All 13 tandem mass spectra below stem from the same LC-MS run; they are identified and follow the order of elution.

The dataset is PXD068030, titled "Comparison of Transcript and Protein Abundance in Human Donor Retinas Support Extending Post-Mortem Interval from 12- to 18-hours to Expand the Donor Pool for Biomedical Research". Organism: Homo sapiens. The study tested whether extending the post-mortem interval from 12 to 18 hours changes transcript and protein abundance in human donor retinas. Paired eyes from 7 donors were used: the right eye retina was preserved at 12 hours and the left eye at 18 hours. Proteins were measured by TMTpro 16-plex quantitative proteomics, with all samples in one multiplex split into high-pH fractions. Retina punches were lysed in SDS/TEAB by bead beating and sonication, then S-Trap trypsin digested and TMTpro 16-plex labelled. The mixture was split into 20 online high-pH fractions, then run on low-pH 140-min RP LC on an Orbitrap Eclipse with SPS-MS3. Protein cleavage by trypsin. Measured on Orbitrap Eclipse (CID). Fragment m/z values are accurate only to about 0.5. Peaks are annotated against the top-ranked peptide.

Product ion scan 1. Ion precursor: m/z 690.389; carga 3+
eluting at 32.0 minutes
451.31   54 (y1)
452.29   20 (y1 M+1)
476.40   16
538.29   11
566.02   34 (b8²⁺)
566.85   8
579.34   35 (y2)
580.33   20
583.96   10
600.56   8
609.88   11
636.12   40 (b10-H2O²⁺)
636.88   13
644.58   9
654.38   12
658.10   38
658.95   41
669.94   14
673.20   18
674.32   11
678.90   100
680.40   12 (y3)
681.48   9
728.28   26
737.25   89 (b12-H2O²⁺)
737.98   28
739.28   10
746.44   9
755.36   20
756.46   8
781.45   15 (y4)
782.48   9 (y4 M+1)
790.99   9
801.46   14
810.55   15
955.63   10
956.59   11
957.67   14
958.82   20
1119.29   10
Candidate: (tmtpro)-AVAAQQQESATTQK(tmtpro) (probable)
Explained intensity: 36%
Bonds covered: 5 of 13
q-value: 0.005
From protein: Short-wave-sensitive opsin 1 (OPN1SW, P03999)
Measured neutral mass: 2068.145 Da

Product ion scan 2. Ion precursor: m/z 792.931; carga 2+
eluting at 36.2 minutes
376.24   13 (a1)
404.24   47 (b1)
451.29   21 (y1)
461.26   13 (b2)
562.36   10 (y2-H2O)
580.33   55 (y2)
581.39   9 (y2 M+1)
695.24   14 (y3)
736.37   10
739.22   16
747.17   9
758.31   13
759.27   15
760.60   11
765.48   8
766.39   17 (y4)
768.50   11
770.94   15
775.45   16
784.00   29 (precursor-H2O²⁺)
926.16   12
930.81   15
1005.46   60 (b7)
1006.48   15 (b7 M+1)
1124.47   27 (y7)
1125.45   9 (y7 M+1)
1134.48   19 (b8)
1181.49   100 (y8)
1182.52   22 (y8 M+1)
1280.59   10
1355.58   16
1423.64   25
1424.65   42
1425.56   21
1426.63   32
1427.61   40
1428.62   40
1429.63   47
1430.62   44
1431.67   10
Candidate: (tmtpro)-VGPTC(cam)ADEK(tmtpro) (confident)
Explained intensity: 50%
Bonds covered: 6 of 8
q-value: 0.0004
From protein: Agrin (AGRN, O00468)
Measured neutral mass: 1583.847 Da

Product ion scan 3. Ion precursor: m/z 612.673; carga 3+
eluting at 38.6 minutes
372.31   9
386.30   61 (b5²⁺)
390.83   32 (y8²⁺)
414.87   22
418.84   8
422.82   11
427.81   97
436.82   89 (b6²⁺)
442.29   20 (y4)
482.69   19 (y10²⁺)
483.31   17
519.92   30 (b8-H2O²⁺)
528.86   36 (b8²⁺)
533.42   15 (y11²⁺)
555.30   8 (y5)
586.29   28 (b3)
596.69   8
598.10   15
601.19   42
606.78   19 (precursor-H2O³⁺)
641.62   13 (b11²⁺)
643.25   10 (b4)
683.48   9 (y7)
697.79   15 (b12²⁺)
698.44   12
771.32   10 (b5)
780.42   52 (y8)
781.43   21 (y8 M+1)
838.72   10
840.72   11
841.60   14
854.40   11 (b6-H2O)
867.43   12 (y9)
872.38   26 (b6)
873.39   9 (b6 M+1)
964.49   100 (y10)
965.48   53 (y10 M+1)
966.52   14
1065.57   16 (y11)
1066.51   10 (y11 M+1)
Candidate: (tmtpro)-GSHGQTPSPGALPLGR (confident)
Explained intensity: 71%
Bonds covered: 9 of 15
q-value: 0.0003
From protein: Synapsin-1 (SYN1, P17600)
Measured neutral mass: 1834.997 Da

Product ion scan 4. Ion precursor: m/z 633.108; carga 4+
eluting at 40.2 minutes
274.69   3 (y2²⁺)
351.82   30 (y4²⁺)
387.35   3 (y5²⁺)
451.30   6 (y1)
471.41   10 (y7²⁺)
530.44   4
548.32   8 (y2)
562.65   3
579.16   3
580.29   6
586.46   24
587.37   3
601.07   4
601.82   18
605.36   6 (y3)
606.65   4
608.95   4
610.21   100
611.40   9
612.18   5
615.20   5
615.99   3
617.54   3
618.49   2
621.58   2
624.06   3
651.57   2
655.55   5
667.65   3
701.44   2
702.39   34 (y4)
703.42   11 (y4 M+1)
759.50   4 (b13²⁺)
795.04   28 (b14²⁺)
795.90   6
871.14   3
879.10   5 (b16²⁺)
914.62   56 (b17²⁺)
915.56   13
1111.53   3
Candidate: (tmtpro)-GSTHPQPGVSPPAAPAAPGPK(tmtpro) (probable)
Explained intensity: 46%
Bonds covered: 7 of 20
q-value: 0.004
From protein: Glutaminase kidney isoform, mitochondrial (GLS, O94925)
Measured neutral mass: 2528.403 Da

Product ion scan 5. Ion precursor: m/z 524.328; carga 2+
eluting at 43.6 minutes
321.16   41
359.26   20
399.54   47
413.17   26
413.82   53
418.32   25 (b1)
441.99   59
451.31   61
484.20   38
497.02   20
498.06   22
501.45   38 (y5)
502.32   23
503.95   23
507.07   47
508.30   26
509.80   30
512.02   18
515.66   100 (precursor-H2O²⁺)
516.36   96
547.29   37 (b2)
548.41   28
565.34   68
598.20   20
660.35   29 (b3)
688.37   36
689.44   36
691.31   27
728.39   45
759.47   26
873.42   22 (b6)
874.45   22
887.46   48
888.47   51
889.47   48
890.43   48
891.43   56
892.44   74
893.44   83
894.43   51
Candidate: (tmtpro)-IELGGVR (probable)
Explained intensity: 15%
Bonds covered: 4 of 6
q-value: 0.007
From protein: Dynein axonemal heavy chain 17 (DNAH17, Q9UFH2)
Measured neutral mass: 1046.641 Da

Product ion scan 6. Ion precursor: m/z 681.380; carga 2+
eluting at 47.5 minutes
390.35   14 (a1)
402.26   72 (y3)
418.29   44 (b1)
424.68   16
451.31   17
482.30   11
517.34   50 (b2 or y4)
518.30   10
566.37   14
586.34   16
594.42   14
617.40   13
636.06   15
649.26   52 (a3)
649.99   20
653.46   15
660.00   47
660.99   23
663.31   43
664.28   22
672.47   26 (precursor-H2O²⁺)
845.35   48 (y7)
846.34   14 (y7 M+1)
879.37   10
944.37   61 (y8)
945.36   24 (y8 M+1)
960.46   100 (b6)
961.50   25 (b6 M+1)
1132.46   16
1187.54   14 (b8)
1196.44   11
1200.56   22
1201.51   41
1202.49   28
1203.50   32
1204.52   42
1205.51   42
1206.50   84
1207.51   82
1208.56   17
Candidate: (tmtpro)-LVC(cam)PADNLR (probable)
Explained intensity: 43%
Bonds covered: 4 of 8
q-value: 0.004
From protein: von Willebrand factor (VWF, P04275)
Measured neutral mass: 1360.745 Da

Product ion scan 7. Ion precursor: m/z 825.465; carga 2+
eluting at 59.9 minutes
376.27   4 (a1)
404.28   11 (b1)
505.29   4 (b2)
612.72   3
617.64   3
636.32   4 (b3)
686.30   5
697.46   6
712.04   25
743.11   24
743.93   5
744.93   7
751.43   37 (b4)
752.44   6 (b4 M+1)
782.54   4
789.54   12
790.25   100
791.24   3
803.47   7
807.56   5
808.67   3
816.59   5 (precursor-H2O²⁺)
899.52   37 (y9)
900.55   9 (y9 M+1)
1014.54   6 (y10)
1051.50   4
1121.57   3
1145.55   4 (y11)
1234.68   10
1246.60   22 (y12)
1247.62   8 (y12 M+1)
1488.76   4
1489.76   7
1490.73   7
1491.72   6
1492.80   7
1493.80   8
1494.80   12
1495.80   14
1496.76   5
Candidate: (tmtpro)-VTMDAPVSSVALR (probable)
Explained intensity: 34%
Bonds covered: 4 of 12
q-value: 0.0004
From protein: Regucalcin (RGN, Q15493)
Measured neutral mass: 1648.915 Da

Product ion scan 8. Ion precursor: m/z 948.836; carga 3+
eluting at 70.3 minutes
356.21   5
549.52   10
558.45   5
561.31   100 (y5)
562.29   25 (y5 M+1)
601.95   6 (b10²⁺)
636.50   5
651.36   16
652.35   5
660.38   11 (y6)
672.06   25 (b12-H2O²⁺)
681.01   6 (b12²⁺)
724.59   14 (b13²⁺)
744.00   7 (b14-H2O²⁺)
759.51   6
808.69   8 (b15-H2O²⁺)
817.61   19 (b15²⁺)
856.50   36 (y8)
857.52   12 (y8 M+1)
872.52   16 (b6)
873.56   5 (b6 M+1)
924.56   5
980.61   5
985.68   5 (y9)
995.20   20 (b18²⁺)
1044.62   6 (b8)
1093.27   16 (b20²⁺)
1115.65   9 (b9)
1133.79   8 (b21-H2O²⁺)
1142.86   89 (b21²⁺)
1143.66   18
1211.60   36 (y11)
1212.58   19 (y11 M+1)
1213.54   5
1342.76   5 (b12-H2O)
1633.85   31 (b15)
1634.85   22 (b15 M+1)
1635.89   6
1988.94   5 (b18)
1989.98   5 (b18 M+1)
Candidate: (tmtpro)-VVNAAIATASSASGEPEEPVVPSTTR (probable)
Explained intensity: 86%
Bonds covered: 11 of 25
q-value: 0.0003
From protein: Spectrin beta chain, non-erythrocytic 2 (SPTBN2, O15020)
Measured neutral mass: 2843.486 Da

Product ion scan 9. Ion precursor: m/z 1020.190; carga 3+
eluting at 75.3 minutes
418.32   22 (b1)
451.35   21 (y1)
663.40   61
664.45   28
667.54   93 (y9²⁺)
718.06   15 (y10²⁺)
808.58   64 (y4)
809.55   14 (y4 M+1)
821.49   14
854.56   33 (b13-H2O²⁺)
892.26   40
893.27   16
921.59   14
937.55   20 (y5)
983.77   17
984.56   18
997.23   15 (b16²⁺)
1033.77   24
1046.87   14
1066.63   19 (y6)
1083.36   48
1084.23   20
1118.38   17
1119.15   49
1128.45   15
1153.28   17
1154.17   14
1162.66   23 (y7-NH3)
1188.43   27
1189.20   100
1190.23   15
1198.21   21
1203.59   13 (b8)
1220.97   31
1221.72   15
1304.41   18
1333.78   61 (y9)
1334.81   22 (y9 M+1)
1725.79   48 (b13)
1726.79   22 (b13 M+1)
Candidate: (tmtpro)-LPSTDQQESC(cam)SSTPGLEEPLFK(tmtpro) (probable)
Explained intensity: 44%
Bonds covered: 8 of 21
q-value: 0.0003
From protein: Golgin subfamily B member 1 (GOLGB1, Q14789)
Measured neutral mass: 3057.548 Da

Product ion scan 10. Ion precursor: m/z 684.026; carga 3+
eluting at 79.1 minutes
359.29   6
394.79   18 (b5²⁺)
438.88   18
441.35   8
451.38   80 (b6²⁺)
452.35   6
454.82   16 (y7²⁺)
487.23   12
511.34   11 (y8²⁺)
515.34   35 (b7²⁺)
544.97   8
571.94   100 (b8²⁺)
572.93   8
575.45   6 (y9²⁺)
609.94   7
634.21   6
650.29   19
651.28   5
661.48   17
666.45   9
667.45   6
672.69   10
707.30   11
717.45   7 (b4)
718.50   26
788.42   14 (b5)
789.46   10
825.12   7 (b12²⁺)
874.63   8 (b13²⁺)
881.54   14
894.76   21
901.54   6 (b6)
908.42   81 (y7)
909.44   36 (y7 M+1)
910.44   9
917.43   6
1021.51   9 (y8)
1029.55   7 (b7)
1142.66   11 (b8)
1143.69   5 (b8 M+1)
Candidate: (tmtpro)-DPAEALQLPMDYVQR (probable)
Explained intensity: 65%
Bonds covered: 7 of 14
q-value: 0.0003
From protein: Phenylalanine--tRNA ligase alpha subunit (FARSA, Q9Y285)
Measured neutral mass: 2049.056 Da

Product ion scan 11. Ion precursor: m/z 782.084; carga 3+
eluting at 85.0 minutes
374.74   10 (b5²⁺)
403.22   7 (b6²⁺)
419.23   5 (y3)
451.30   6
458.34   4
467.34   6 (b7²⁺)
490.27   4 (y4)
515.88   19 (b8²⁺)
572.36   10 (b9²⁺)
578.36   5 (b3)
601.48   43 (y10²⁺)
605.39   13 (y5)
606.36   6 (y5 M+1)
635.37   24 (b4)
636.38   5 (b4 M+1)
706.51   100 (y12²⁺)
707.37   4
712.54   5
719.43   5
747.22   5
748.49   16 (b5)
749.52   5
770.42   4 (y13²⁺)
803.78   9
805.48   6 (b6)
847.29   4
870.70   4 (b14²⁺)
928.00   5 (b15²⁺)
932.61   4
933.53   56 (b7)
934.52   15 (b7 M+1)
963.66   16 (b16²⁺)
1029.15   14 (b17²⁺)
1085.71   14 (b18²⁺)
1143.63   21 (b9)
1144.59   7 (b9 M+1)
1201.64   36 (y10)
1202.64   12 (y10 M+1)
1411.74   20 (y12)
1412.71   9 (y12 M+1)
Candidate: (tmtpro)-AMAGLGQPLPQEELDAMIR (confident)
Explained intensity: 91%
Bonds covered: 12 of 18
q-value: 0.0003
From protein: Calmodulin-like protein 5 (CALML5, Q9NZT1)
Measured neutral mass: 2343.230 Da

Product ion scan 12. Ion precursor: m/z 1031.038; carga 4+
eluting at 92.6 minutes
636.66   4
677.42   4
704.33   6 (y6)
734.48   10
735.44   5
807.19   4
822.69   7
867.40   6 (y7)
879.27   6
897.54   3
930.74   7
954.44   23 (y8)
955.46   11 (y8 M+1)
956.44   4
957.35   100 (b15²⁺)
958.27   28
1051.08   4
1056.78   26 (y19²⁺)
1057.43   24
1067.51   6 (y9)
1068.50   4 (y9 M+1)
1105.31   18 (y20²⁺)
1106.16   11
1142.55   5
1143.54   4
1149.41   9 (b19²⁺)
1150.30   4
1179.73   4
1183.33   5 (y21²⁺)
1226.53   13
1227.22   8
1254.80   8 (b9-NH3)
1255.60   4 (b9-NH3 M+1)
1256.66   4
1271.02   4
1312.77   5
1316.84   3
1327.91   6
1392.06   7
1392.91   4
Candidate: (tmtpro)-QPVTVTELVDSGILRPSTVNELESGQISYDEVGER (probable)
Explained intensity: 54%
Bonds covered: 8 of 34
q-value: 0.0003
From protein: Desmoplakin (DSP, P15924)
Measured neutral mass: 4120.123 Da

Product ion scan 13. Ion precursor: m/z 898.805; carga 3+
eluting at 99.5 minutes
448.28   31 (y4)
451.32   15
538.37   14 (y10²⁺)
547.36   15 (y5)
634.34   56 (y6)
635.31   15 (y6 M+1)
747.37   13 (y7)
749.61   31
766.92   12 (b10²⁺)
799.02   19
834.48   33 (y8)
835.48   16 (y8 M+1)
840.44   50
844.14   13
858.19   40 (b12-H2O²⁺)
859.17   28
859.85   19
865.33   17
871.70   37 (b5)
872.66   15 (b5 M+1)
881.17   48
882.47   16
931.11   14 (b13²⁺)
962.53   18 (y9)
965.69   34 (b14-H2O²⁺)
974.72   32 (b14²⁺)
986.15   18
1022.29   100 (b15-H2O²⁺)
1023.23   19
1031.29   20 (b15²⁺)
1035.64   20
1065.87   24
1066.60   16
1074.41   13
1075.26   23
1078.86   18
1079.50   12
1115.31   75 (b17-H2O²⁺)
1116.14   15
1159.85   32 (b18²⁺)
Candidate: (tmtpro)-LVQLIQEEDC(cam)SLQSLSVADSR (probable)
Explained intensity: 59%
Bonds covered: 10 of 20
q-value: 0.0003
From protein: Capping protein, Arp2/3 and myosin-I linker protein 3 (CARMIL3, Q8ND23)
Measured neutral mass: 2693.393 Da